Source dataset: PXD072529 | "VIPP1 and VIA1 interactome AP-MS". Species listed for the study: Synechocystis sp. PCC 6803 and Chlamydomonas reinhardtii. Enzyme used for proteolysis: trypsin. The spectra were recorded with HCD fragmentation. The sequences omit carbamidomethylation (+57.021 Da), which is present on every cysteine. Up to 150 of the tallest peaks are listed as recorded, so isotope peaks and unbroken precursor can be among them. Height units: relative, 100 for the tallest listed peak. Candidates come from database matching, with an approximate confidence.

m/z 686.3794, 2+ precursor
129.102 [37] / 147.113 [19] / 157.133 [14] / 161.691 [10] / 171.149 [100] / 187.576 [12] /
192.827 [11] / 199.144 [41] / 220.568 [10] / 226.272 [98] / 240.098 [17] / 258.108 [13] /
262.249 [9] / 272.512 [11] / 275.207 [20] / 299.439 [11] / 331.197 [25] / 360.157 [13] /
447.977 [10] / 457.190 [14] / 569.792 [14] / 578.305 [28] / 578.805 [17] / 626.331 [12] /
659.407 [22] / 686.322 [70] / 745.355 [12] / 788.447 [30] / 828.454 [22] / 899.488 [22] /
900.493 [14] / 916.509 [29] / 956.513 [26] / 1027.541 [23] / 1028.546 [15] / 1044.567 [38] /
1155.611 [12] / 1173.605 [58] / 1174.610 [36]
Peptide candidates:
1. VVEQQEGEVVKK | firm
Modified residues: none
Chemical formula: C59H102N16O21
Intensity explained: 58%
Bonds covered: 7 of 11
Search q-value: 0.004
Species: Chlamydomonas reinhardtii
Neutral mass: 1370.744 Da
Assigned peaks:
m/z 129.102: y1-H2O
m/z 147.113: y1
m/z 171.149: a2
m/z 199.144: b2
m/z 240.098: int EQ-H2O
m/z 258.108: int EQ
m/z 275.207: y2
m/z 578.305: y10-H2O++
m/z 578.805: y10-H2O++ M+1
m/z 659.407: y6
m/z 788.447: y7
m/z 899.488: y8-NH3
m/z 900.493: y8-NH3 M+1
m/z 916.509: y8
m/z 1027.541: y9-NH3
m/z 1028.546: y9-NH3 M+1
m/z 1044.567: y9
m/z 1173.605: y10
m/z 1174.610: y10 M+1